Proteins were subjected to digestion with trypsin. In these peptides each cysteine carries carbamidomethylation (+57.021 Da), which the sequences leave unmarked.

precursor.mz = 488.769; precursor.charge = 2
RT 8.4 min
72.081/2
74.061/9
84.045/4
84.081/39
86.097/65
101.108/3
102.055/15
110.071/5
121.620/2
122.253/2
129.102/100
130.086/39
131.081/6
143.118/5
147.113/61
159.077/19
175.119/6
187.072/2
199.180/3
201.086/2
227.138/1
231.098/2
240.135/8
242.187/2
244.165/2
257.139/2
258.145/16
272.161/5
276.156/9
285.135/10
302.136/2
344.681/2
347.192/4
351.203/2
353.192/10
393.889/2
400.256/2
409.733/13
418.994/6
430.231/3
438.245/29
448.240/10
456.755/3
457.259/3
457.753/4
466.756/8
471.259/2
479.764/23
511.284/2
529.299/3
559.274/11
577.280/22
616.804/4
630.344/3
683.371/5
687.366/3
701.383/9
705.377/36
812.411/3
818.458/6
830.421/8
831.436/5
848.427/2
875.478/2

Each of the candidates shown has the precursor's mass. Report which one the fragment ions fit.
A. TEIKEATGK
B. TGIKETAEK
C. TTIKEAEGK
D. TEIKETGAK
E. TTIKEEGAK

Option: B; peptide: TGIKETAEK. Series b and y, matched ions: 5 for A, 18 for B, 4 for C, 5 for D and 4 for E.

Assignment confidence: 99%
Marked peaks:
| m/z | ion |
|---|---|
| 147.113 | y1 |
| 276.156 | y2 |
| 347.192 | y3 |
| 448.240 | y4 |
| 577.280 | y5 |
| 705.377 | y6 |
| 353.192 | y6(2+) |
| 818.458 | y7 |
| 409.733 | y7(2+) |
| 875.478 | y8 |
| 438.245 | y8(2+) |
| 159.077 | b2 |
| 272.161 | b3 |
| 400.256 | b4 |
| 529.299 | b5 |
| 630.344 | b6 |
| 701.383 | b7 |
| 830.421 | b8 |
| 129.102 | y1-H2O |
| 130.086 | y1-NH3 |
| 258.145 | y2-H2O |
| 430.231 | y4-H2O |
| 559.274 | y5-H2O |
| 687.366 | y6-H2O |
| 344.681 | y6-NH3(2+) |
| 511.284 | b5-H2O |
| 683.371 | b7-H2O |
| 812.411 | b8-H2O |
| 74.061 | a1 |
| 131.081 | a2 |
| 244.165 | a3 |
| 479.764 | parent-H2O(2+) |
| 201.086 | int. AE |
| 231.098 | int. ET |
| 242.187 | int. IK |
| 302.136 | int. ETA |
| 84.045 | immonium E-H2O |
| 84.081 | immonium K-NH3 |
| 86.097 | immonium L/I |
| 101.108 | immonium K |
| 102.055 | immonium E |